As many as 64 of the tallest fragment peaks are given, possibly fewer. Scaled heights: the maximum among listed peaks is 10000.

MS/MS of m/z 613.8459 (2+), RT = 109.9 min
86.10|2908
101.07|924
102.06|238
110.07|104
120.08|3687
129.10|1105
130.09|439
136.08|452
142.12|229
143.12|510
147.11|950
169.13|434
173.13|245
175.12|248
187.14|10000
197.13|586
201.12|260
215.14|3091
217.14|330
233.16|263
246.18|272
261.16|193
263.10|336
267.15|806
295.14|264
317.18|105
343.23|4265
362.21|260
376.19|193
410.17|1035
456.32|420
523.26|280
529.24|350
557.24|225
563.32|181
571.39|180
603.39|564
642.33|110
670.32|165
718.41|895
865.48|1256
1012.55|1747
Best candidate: TLFFDFLPVK
Match confidence: 99%
Other contenders: none in contention
Modifications: none
Monoisotopic mass: 1225.6747 Da
Error: +2.1 ppm
Share of listed intensity explained: 88%
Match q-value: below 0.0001
From protein: GTP-binding protein (MXAN_2694, Q1D8W2)
Protein positions: 54-63
Precursor neutral mass: 1225.677 Da
Residues whose order the peaks leave open: none
Assignments:
a2	187.14
y3	343.23
immonium F	120.08
b2	215.14
immonium L/I	86.10
y8	1012.55
y7	865.48
y1-H2O	129.10
internal FFD	410.17
y1	147.11
y6	718.41
internal FF-CO	267.15
b2-H2O	197.13
y5	603.39
y1-NH3	130.09
y4	456.32
internal FD	263.10
internal LFFD	523.26
y2	246.18
internal FF	295.14
internal LF-CO	233.16
b3	362.21
internal FFDF	557.24
internal LF	261.16
internal DFL	376.19
y9 2+	563.32

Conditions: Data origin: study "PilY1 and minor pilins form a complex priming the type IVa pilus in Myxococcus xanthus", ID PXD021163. Taxon: Myxococcus xanthus DK 1622. The sample: strain: DK1622 derivative. Peptides were generated by digestion with trypsin. MS instrument: Q Exactive.